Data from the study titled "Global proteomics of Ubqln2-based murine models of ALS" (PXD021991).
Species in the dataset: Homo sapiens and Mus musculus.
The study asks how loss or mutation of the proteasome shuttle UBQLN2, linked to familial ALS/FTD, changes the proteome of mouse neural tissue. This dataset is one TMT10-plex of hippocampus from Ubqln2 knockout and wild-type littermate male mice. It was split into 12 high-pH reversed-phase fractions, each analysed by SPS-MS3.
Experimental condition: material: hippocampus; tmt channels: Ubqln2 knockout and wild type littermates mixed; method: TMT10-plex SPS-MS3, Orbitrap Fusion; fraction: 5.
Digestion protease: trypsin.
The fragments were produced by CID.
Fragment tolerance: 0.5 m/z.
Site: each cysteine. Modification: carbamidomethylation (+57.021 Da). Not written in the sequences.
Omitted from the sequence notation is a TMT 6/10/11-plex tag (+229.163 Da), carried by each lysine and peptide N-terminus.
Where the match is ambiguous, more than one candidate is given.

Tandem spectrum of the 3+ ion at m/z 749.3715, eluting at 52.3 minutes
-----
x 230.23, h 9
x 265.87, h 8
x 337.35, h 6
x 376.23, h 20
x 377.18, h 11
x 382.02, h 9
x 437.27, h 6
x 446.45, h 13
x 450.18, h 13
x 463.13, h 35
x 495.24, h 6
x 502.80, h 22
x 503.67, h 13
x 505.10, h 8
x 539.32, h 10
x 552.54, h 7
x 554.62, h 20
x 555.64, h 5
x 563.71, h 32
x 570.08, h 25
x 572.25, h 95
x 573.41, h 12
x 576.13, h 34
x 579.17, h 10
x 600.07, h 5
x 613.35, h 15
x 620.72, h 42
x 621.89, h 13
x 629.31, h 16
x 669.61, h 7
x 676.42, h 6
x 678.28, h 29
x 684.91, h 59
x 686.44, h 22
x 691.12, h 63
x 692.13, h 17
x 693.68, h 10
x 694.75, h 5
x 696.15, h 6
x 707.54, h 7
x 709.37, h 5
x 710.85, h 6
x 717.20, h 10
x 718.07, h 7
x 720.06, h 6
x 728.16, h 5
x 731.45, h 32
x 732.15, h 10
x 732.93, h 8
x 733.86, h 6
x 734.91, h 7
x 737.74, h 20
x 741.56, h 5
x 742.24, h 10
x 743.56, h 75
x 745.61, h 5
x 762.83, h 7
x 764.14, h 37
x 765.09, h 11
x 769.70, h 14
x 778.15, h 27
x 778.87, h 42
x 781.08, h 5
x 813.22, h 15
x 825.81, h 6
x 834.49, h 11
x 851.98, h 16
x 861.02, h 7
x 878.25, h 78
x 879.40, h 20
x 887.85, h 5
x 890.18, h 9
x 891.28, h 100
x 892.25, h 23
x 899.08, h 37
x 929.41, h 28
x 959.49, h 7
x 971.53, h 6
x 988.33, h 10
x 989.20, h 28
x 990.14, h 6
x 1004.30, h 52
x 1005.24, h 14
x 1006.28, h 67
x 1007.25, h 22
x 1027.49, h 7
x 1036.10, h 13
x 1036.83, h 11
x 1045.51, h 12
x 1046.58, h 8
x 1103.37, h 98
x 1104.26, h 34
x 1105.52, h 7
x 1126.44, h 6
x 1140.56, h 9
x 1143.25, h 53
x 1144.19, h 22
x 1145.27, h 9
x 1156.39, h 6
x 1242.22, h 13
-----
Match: SSTADAELVHQNGQEFQR (confidence 99%)
Modified residues: only the fixed ones
Formula: C91[13C]4H149N28[15N]O34
Mass error: +0.0 ppm
Explained intensity: 60%
Bond coverage: 12 of 17
Source protein: E3 ubiquitin-protein ligase Praja-2 (Pja2, Q80U04)
Position in protein: 240-257
Protein's organism: Mus musculus
Peak annotations: {"y3+": 450.18, "b3+": 505.10, "y9++": 572.25, "b4+": 576.13, "y4+": 579.17, "b10++": 620.72, "y11++": 678.28, "b11++": 684.91, "b5+": 691.12, "b5+ M+1": 692.13, "prec-H2O+++": 743.56, "y6+": 764.14, "y6+ M+1": 765.09, "y13++": 778.87, "b14++": 834.49, "y7+": 878.25, "y7+ M+1": 879.40, "b7+": 891.28, "b7+ M+1": 892.25, "b15++": 899.08, "b8+": 1004.30, "b8+ M+1": 1005.24, "y8+": 1006.28, "y8+ M+1": 1007.25, "b17-H2O++": 1027.49, "b17++": 1036.83, "b9+": 1103.37, "b9+ M+1": 1104.26, "y9+": 1143.25, "y9+ M+1": 1144.19}